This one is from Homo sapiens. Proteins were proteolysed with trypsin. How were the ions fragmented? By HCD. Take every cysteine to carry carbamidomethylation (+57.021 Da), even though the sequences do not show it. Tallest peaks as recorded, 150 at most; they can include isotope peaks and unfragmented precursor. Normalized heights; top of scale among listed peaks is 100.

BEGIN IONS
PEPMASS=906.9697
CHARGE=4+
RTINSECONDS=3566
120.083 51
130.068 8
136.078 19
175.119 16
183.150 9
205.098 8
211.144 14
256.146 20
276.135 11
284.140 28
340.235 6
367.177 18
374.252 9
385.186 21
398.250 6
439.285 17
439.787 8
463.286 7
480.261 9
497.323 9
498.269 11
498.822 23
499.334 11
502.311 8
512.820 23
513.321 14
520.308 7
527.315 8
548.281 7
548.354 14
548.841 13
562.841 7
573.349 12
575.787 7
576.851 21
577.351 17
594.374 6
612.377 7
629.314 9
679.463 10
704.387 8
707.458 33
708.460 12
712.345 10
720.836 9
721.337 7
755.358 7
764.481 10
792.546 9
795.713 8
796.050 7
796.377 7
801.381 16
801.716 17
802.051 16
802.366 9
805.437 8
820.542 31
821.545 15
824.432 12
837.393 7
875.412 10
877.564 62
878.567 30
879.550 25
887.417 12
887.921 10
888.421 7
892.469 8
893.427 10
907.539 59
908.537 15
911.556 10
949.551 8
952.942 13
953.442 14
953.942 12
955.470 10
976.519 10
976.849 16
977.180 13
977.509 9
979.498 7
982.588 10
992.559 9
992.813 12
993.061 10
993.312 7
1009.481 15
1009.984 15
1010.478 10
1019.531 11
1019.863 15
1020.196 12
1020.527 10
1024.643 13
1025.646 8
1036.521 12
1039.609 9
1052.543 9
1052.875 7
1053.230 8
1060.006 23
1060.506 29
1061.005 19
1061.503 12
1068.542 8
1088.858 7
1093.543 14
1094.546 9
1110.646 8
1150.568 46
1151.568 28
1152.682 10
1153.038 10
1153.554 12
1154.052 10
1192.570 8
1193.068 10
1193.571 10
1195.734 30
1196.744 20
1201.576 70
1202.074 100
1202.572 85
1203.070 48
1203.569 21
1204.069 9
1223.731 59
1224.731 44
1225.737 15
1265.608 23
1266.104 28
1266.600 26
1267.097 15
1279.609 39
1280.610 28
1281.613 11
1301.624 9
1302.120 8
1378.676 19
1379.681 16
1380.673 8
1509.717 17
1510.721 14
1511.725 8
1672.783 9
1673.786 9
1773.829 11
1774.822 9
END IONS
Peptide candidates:
1) LAGRVPLIGFAGAPWTLMTYMVEGGGSSTMAQAKR (99%)
Formula: C161H258N44O45S3 | Organism: Homo sapiens | Stretches of unproven order: L1-R4, A33-K34
Matched peaks:
  1202.074 y22^2+ isotope
  1202.572 y22^2+ 2nd isotope
  1201.576 y22^2+
  877.564 b9
  1223.731 b13
  120.083 imm. F
  1203.070 y22^2+ 3rd isotope
  1150.568 y12
  1224.731 b13 isotope
  1279.609 y13
  707.458 b7
  820.542 b8
  1195.734 a13
  878.567 b9 isotope
  1060.506 y20^2+ isotope
  284.140 int(PW)
  1151.568 y12 isotope
  1266.104 y24^2+ isotope
  1280.610 y13 isotope
  1266.600 y24^2+ 2nd isotope
  1060.006 y20^2+
  1265.608 y24^2+
  512.820 b10^2+
  576.851 b12^2+
  385.186 int(PWT)
  256.146 int(PW-28)
  1196.744 a13 isotope
  1061.005 y20^2+ 2nd isotope
  136.078 imm. Y
  1378.676 y14
  367.177 int(PWT-18)
  1509.717 y15
  801.716 y22^3+ isotope
  577.351 b12^2+ isotope
  439.285 b9^2+
  1379.681 y14 isotope
  175.119 y1
  801.381 y22^3+
  802.051 y22^3+ 2nd isotope
  821.545 b8 isotope
  1009.984 y19^2+ isotope
  1225.737 b13 2nd isotope
  1267.097 y24^2+ 3rd isotope
  1009.481 y19^2+
  953.442 y18^2+ isotope
  1510.721 y15 isotope
  1093.543 y11
  513.321 b10^2+ isotope
  211.144 int(PL)
  952.942 y18^2+
  708.460 b7 isotope
  1061.503 y20^2+ 3rd isotope
  887.417 y17^2+
  1036.521 y10
  953.942 y18^2+ 2nd isotope
  573.349 y5
  1281.613 y13 2nd isotope
  276.135 int(GFA)
  1773.829 y17
  498.269 int(PWTL)
  1010.478 y19^2+ 2nd isotope
  679.463 a7
  1153.038 y21^2+
  1193.571 y22-18^2+ 2nd isotope
  1193.068 y22-18^2+ isotope
  887.921 y17^2+ isotope
  1152.682 b12
  792.546 a8
  1673.786 y16 isotope
  374.252 y3
  1672.783 y16
  1774.822 y17 isotope
  183.150 int(PL-28)
  629.314 int(PWTLM)
  1094.546 y11 isotope
  497.323 b5
  892.469 y8
  1511.725 y15 2nd isotope
  704.387 y6
  205.098 int(GF)
  805.437 y7
  439.787 b9^2+ isotope
  1192.570 y22-18^2+
  502.311 y4
  575.787 y12^2+
  888.421 y17^2+ 2nd isotope
  979.498 y9
  755.358 y15^2+
  594.374 b6
  398.250 b4